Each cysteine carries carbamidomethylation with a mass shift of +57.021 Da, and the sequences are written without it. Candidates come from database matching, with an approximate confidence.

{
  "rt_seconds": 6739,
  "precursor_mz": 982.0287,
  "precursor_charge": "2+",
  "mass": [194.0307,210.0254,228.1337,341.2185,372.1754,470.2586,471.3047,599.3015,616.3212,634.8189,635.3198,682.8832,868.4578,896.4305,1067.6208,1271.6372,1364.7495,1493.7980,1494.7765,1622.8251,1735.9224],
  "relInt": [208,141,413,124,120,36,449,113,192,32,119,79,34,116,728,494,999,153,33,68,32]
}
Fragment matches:
471.3047  y4
1067.6208  y10
1364.7495  y13
682.8832  y13 2+
1493.7980  y14
1622.8251  y15
1735.9224  y16
868.4578  y16 2+
228.1337  b2
341.2185  b3
470.2586  b4
599.3015  b5
896.4305  b8
372.1754  internal LEE
Leading candidate: VQLEEPAEPGEITVPARK (90%)
Elemental formula: C86H143N23O29
Calculated monoisotopic mass: 1962.0422 Da
Precursor error: +0.3 ppm
Intensity explained: 74%
Backbone bonds with an ion: 6 of 17
Protein match: Beta sliding clamp (dnaN, P0A120)
Protein positions: 57-74
Protein's organism: Pseudomonas putida
Precursor neutral mass: 1962.043 Da

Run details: The specimen is from Pseudomonas putida KT2440. The sample: strain: PaW85 (KT2440 isogenic); material: whole cells; genotype: truA deletion; medium: M9 glucose + casamino acids; time: mid-log phase. Proteins were cut into peptides with trypsin. Mass spectrometer used: LTQ Orbitrap XL.